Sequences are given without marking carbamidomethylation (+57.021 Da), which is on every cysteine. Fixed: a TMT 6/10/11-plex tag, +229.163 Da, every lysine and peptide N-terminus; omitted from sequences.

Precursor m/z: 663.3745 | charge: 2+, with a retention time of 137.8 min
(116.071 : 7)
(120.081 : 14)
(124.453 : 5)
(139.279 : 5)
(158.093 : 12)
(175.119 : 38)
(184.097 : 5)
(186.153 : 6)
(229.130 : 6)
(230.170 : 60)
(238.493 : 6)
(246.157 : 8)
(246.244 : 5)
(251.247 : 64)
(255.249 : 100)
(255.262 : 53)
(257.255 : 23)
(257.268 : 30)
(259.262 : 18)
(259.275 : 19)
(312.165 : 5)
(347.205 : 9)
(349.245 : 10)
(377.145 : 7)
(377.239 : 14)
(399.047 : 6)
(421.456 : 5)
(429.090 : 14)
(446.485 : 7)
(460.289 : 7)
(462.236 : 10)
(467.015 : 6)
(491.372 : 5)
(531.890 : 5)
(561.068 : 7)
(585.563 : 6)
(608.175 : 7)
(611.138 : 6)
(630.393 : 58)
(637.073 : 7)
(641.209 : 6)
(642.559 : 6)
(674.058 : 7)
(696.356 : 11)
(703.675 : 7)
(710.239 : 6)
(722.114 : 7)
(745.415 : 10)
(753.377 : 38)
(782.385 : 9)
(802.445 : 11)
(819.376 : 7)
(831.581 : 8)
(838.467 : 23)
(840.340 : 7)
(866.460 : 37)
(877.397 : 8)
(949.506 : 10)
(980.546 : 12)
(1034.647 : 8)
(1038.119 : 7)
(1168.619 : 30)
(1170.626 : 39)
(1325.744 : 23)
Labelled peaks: y1 (175.119), y2 (246.157), y3 (347.205), y4 (460.289), y6 (630.393), y7 (745.415), y8 (802.445), y9 (949.506), b1 (377.239), b4 (696.356), b5 (753.377), b6 (866.460), y1-NH3 (158.093), y2-NH3 (229.130), a1 (349.245), a6 (838.467), parent (1325.744), internal FGN[+0.9840]G (377.145), imm. F (120.081), whole tag (230.170)
Match: FFGN[+0.9840]GLLTAR
Reliability: about even
Not ruled out: FFGN[+0.9840]GLITAR (about even)
The I/L forms fit the peaks equally well.
Neutral mass: 1324.734 Da

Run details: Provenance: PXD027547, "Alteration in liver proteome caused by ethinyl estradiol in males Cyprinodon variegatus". The origin of the sample is Cyprinodon variegatus. The sample: run type: fraction series; material: liver; sex: male; TMT mix: 5 ethinyl estradiol 100 ng/L pools and 5 solvent control (DMSO) pools; time: 7 days exposure. The protease here was trypsin. Instrument | LTQ Orbitrap Elite.